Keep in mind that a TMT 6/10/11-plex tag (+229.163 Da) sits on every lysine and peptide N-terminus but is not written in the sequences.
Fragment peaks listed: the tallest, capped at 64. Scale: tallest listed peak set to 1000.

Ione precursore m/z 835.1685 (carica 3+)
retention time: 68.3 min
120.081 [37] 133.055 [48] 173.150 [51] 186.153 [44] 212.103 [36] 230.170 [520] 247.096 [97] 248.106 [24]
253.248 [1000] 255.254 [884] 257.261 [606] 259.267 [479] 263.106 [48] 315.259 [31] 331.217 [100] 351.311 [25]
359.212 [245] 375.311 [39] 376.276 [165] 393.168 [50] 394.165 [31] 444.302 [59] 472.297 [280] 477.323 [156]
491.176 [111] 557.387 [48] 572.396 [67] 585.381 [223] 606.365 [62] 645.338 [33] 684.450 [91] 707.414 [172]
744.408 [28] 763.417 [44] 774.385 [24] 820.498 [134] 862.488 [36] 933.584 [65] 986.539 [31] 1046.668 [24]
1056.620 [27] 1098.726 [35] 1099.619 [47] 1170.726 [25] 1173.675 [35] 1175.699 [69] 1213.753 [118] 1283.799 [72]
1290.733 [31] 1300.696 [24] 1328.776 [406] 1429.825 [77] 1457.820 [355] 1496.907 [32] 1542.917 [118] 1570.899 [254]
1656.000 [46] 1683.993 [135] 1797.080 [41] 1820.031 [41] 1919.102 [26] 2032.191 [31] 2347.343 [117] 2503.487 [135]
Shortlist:
  ELIVGKDDELLLTETK: high
Modifications: only the fixed ones
Calculated monoisotopic mass: 2502.4765 Da
Share of listed intensity explained: 50%
Protein: NAD(P)-binding domain-containing protein (KIW84_076528, A0A9D5A2H6)
Protein positions: 217-232
Species: Pisum sativum
Explained peaks:
230.170 whole tag
1328.776 b8
1457.820 b9
472.297 b2
1570.899 b10
359.212 b1
585.381 b3
707.414 y4
376.276 y1
477.323 y2
2503.487 parent
1683.993 b11
820.498 y5
1542.917 a10
1213.753 b7
331.217 a1
684.450 b4
1429.825 a9
1175.699 y8
933.584 y6
606.365 y3
444.302 a2
557.387 a3
1656.000 a11
1820.031 y12
1797.080 b12
1098.726 b6
645.338 internal GKDD
1290.733 y9
2032.191 y14
1919.102 y13
1046.668 y7

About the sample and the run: Sample source (organism): Lathyrus oleraceus subsp. oleraceus. Experimental condition: material: seed protein isolate. The digesting enzyme was trypsin. Data acquired on Q Exactive.